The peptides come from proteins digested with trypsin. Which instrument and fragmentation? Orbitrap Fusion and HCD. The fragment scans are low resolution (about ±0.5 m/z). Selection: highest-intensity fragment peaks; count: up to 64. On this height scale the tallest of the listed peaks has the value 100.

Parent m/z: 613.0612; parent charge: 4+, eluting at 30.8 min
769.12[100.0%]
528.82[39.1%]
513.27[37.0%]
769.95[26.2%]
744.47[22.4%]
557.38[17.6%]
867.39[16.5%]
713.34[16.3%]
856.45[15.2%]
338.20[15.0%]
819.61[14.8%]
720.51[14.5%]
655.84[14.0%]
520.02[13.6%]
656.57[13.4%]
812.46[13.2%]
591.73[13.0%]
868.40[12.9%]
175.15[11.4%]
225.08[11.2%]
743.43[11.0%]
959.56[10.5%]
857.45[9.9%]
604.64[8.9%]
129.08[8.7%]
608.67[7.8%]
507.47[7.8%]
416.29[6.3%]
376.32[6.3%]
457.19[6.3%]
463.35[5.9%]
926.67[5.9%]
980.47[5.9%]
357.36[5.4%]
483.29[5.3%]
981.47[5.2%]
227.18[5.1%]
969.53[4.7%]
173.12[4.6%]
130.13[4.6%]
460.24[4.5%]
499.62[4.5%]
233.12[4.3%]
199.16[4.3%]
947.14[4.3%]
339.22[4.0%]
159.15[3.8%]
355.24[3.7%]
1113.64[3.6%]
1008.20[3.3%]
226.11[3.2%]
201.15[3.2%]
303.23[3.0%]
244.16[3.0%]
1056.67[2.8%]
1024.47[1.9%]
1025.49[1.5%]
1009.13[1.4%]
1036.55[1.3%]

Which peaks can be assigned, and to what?
175.15 is y1+ +R | 591.73 is y10++ | 655.84 is y11++ +Q | 720.51 is y12++ +E | 769.12 is y13++ +P | 513.27 is y13+++ | 819.61 is y14++ +T | 926.67 is y16++ +DV | 1008.20 is y17++ +Y | 1056.67 is y18++ +P | 225.08 is b2+ +SH | 338.20 is b3+ +L | 713.34 is b6+ +PYD | 357.36 is b6++ | 812.46 is b7+ +V | 457.19 is b8++ +T | 980.47 is y8-H2O+

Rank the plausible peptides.
SHLPYDVTPEQALSHSEVQRR
ID confidence: almost certain, 99%
Alternatives: none found

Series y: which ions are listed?
y1, y10, y11, y12, y13, y14, y16, y17 and y18.

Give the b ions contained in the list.
b2, b3, b6, b7 and b8.